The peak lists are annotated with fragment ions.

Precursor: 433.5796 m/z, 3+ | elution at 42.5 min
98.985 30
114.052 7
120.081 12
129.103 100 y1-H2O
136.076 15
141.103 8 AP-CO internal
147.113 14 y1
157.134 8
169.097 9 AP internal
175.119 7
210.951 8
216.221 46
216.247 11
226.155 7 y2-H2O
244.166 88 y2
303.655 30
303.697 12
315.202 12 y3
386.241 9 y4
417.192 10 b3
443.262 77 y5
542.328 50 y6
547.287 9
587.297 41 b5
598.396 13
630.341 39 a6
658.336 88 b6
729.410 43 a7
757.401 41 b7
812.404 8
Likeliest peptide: RMELGAVVGAAPK
Confidence: 99%
Modified residues: none; Formula: C56H99N17O16S; Calculated mass: 1297.7176 Da; Precursor mass error: -0.5 ppm; Bond coverage: 9 of 12; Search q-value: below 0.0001; Protein match: Phosphoribosylformylglycinamidine synthase (IGS65_007835, A0AAX1K1G7); Observed mass: 1297.717 Da; Residues the ladder does not order: R1-E3, L4-G5

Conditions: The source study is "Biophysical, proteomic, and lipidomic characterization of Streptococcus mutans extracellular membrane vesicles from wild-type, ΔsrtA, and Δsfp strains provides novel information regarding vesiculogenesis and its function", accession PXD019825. The biological material was derived from Streptococcus mutans serotype C. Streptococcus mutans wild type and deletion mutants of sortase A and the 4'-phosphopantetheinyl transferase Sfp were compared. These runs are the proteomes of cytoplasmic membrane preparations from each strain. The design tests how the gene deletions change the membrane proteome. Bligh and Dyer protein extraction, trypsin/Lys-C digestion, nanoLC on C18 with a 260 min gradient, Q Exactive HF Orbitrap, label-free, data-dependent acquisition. Recorded for this sample: material: cytoplasmic membrane; medium: Terleckyj defined medium; genotype: wild type. The digestion used trypsin. Mass spectrometer used: Q Exactive HF.